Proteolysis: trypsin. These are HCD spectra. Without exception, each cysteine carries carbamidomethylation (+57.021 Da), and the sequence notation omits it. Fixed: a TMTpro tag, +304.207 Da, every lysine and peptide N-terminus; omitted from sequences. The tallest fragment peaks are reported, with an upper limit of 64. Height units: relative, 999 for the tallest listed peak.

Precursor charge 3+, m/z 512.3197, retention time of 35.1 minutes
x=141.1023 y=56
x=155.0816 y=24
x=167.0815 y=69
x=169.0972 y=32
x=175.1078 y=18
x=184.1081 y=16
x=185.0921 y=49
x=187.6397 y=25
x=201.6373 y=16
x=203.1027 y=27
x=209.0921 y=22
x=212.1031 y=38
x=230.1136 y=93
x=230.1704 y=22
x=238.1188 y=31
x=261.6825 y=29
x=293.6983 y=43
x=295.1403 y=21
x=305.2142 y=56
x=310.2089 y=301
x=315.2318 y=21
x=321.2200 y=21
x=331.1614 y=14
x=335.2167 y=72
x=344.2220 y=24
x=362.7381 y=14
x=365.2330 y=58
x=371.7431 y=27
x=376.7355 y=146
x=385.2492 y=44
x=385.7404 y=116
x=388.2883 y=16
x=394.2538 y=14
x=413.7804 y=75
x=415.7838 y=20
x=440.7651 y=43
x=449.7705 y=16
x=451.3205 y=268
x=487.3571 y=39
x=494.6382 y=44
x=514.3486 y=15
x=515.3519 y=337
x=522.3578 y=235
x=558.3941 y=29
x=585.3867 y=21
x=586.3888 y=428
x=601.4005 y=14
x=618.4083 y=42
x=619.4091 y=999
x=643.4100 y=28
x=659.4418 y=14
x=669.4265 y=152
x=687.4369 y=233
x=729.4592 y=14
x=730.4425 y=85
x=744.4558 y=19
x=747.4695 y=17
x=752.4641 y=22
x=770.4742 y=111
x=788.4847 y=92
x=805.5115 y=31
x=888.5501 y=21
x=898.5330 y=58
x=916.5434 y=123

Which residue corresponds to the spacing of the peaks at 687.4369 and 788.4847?
Subtraction gives 101.0478, which matches the residue mass of threonine (T) (101.0477).

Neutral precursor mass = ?
That works out to 1533.937 Da: (m/z − 1.00728) × 3.

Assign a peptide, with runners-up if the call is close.
1. PLATTQPAK: 99%

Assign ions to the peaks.
451.32 [y1]; 522.36 [y2]; 261.68 [y2^2+]; 619.41 [y3]; 310.21 [y3^2+]; 747.47 [y4]; 515.35 [b2]; 586.39 [b3]; 687.44 [b4]; 788.48 [b5]; 916.54 [b6]; 601.40 [y3-H2O]; 729.46 [y4-H2O]; 730.44 [y4-NH3]; 669.43 [b4-H2O]; 770.47 [b5-H2O]; 898.53 [b6-H2O]; 487.36 [a2]; 558.39 [a3]; 659.44 [a4]; 888.55 [a6]; 141.10 [int PA-CO]; 169.10 [int PA]; 175.11 [int TT-CO]; 185.09 [int TT-H2O]; 203.10 [int TT]; 212.10 [int TQ-H2O]; 230.11 [int TQ]; 331.16 [int TTQ]; 305.21 [intact tag]

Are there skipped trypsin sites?
No site was missed.

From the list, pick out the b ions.
b2, b3, b4, b5 and b6.

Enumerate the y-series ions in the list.
y1, y2, y3 and y4.

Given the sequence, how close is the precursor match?
Against the calculated m/z of 512.3198, the error is -0.2 ppm.